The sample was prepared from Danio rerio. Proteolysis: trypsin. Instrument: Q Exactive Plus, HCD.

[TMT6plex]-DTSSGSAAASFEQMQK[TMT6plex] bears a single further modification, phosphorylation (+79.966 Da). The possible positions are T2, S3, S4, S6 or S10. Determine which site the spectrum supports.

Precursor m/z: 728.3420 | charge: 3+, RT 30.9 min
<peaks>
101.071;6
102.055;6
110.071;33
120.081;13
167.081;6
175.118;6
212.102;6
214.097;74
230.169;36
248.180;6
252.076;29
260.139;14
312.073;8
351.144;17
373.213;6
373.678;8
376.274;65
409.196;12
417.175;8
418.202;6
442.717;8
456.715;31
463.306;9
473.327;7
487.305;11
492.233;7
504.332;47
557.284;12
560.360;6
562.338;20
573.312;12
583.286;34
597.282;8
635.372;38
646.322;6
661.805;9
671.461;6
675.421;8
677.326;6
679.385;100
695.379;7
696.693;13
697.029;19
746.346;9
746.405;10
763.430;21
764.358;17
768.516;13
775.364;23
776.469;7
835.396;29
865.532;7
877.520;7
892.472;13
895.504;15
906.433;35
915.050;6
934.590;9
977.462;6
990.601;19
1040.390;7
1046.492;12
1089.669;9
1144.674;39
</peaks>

The signal assigned to b6 at 764.358, b7 at 835.396 and b8 at 906.433 is compatible with S10 and not with S6. Take b6 at 764.358, b7 at 835.396 and b8 at 906.433: this evidence fits S10 and not S4. Modification at S10 explains b6 at 764.358, b7 at 835.396 and b8 at 906.433; modification at S3 does not. The site is S10: [TMT6plex]-DTSSGSAAAS[Phospho]FEQMQK[TMT6plex].

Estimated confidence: confident, 99%
Ion assignments:
  101.071 imm(Q)
  102.055 imm(E)
  120.081 imm(F)
  230.169 whole tag
  376.274 y1
  487.305 y2-17
  504.332 y2
  635.372 y3
  677.326 b5
  746.346 b6-18
  746.405 y4-17
  763.430 y4
  764.358 b6
  835.396 b7
  892.472 y5
  906.433 b8
  977.462 b9
  1046.492 b10-98